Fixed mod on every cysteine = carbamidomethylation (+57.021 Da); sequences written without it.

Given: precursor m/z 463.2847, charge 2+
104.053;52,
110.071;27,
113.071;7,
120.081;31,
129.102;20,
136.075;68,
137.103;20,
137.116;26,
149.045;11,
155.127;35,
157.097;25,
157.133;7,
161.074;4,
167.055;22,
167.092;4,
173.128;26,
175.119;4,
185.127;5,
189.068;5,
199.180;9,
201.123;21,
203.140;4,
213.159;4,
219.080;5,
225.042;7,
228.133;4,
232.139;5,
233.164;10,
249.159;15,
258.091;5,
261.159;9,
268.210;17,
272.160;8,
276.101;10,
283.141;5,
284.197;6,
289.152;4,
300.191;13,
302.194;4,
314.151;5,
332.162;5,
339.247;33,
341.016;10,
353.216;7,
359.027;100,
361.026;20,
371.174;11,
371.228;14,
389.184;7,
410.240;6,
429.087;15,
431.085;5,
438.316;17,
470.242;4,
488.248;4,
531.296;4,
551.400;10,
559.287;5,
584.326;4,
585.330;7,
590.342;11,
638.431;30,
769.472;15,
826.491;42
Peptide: VGMSLVALK(+8.01) [99%]
PTMs: a heavy SILAC label on K9
Chemical formula: C35[13C]6H76N8[15N]2O11S
Error: -1.0 ppm
Explained intensity: 41%
Bond coverage: 8 of 8
From protein: Histone H1t (H1-6, P22492)
Measured neutral mass: 924.555 Da
Order not fixed by the main ion series: none
Annotation:
immonium M	104.053
a2	129.102
y1-18	137.116
y1	155.127
b2	157.097
int(GMS-18)	258.091
y2	268.210
int(GMS)	276.101
int(LVA)	284.197
int(SLV)	300.191
int(MSL-18)	314.151
int(MSL)	332.162
y3	339.247
int(SLVA)	371.228
int(GMSL)	389.184
y4	438.316
b5-18	470.242
b5	488.248
y5	551.400
y6	638.431
y7	769.472
y8	826.491

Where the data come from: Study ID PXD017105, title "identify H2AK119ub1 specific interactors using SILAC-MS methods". Source species: Homo sapiens. Conditions of this sample: strain: HEK293T; material: nuclear extract pull-down; extract: mononucleosome pull-down, in-gel digest; bait: H2AK119ub1 mononucleosome and unmodified H2A mononucleosome mixed. The sample was digested using trypsin. The instrument in this experiment was Q Exactive; ions were fragmented by HCD.